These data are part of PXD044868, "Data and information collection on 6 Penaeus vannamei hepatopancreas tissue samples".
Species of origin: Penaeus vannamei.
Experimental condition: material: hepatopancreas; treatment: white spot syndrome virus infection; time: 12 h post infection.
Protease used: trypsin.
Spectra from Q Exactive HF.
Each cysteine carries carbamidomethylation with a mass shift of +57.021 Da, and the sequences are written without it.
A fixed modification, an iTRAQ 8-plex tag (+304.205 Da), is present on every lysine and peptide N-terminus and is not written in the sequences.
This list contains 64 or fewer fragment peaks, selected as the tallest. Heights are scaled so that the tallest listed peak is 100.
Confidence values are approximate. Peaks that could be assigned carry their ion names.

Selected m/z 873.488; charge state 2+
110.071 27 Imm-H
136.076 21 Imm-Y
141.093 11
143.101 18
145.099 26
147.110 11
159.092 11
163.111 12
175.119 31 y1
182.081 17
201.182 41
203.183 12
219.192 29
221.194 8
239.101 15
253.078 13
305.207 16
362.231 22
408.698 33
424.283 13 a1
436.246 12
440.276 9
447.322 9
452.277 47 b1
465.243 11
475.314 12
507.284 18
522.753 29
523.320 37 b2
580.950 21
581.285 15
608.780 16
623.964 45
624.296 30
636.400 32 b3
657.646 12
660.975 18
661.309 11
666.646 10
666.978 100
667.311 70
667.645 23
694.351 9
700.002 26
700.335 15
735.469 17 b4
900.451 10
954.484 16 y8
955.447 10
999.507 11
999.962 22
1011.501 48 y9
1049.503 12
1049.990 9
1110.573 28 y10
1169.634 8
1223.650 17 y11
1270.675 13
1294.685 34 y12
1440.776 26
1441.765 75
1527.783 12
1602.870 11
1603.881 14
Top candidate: FALVGPYGPHVER
Chance of being right: 0.99
Mods: only the fixed ones
Monoisotopic mass: 1744.9567 Da
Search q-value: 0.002
Protein match: Putative nose resistant to fluoxetine protein 6-like (C7M84_001384, A0A3R7MDS0)
Position in protein: 148-160
Species: Penaeus vannamei
Neutral mass: 1744.961 Da